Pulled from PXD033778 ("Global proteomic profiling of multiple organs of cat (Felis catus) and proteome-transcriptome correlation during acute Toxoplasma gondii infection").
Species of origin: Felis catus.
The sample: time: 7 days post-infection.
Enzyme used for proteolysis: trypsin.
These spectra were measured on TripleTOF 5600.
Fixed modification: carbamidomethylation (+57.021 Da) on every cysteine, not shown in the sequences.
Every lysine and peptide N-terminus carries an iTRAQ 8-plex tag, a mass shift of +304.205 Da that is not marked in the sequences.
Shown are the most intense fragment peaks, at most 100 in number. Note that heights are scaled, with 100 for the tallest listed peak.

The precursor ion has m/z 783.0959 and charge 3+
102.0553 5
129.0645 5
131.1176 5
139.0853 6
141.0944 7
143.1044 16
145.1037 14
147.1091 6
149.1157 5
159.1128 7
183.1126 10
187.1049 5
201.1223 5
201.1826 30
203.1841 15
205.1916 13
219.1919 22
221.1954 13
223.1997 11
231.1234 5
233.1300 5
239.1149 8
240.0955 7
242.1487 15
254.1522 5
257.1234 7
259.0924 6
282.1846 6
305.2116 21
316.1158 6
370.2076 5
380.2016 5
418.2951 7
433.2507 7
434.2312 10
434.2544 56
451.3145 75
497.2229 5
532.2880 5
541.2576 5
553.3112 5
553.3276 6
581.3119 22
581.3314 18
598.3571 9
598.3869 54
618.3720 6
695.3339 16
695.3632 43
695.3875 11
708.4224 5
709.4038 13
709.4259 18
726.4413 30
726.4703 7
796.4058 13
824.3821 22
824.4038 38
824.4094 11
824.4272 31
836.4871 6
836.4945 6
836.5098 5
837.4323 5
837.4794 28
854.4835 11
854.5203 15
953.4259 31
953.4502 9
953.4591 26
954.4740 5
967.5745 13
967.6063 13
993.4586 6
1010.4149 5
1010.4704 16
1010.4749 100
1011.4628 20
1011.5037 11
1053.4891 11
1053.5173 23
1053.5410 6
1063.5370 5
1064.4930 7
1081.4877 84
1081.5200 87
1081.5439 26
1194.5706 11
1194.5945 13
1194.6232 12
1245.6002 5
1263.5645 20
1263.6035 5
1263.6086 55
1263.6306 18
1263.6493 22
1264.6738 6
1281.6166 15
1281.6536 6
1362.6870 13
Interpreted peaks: Imm-E at 102.0553; int(GA) at 129.0645; int(LS-H2O) at 183.1126; int(LS) at 201.1223; int(LQ) at 242.1487; int(QQ) at 257.1234; int(EE) at 259.0924; whole tag at 305.2116; int(EEG) at 316.1158; int(LQQ) at 370.2076; b1 at 434.2544; y1 at 451.3145; a2 at 553.3276; b2 at 581.3314; y2 at 598.3869; b3 at 695.3632; y3-NH3 at 709.4259; y3 at 726.4413; b4 at 824.4094; y4-H2O at 836.4945; y4-NH3 at 837.4794; y4 at 854.5203; b5 at 953.4502; y5 at 967.5745; b6-NH3 at 993.4586; b6 at 1010.4749; a7 at 1053.5173; b7-NH3 at 1064.4930; b7 at 1081.5200; b8 at 1194.5945; b9-H2O at 1263.6086; b9 at 1281.6166; b10-H2O at 1362.6870
What it could be:
  EFNEEGALSVLQQFK - 0.99
Molecular formula: C92[13C]14H167N25[15N]2O32
Precursor mass error: -0.9 ppm
Explained intensity: 48%
Cleavages seen: 14 of 14
Protein: RRM domain-containing protein (HNRNPR, A0ABI8A0B9)
Location: 77-91
Organism: Felis catus
Measured neutral mass: 2346.266 Da